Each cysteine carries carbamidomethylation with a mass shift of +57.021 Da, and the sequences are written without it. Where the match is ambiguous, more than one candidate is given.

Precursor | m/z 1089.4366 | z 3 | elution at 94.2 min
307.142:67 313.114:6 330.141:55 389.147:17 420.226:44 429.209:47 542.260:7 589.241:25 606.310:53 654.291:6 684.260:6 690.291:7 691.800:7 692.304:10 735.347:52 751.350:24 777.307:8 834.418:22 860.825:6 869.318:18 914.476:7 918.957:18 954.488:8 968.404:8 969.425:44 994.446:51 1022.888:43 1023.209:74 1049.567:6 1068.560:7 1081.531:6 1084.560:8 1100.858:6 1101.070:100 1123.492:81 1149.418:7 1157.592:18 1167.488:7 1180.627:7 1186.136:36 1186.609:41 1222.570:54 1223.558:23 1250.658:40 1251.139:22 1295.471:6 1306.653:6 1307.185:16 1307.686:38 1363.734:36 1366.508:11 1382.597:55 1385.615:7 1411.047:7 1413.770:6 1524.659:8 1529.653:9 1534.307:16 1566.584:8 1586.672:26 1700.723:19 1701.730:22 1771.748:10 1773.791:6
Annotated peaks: 307.142 -> y2 +CK, 420.226 -> y3 +L, 606.310 -> y4 +W, 735.347 -> y5 +E, 834.418 -> y6 +V, 994.446 -> y7 +C, 1123.492 -> y8 +E, 1222.570 -> y9 +V, 1382.597 -> y10 +C, 691.800 -> y10^2+, 1529.653 -> y11 +F, 1586.672 -> y12 +G, 1700.723 -> y13 +N, 1771.748 -> y14 +A, 330.141 -> b3 +SNQ, 429.209 -> b4 +V, 589.241 -> b5 +C, 690.291 -> b6 +T, 777.307 -> b7 +S, 1295.471 -> b11, 1366.508 -> b12 +A, 1566.584 -> b14 +EA, 1411.047 -> y23-NH3^2+, 313.114 -> b3-NH3, 389.147 -> internal-CVE, 692.304 -> y10^2+ iso1, 1701.730 -> y13 iso1
Peptide: SNQVCTSCEDNAEANGFCVECVEWLCK
Confidence in the match: 99%
PTMs: only the fixed ones; Formula: C131H200N38O50S5; Calculated monoisotopic mass: 3265.2879 Da; Explained intensity: 51%; Bond coverage: 20 of 26; Protein: Transcription intermediary factor 1-alpha (TRIM24, O15164); Location: 159-185; Measured neutral mass: 3265.288 Da; Residues whose order the peaks leave open: S1-Q3, C8-N11, C26-K27

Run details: This one is from Homo sapiens. Protein digestion was performed with trypsin. Fragmentation technique: HCD.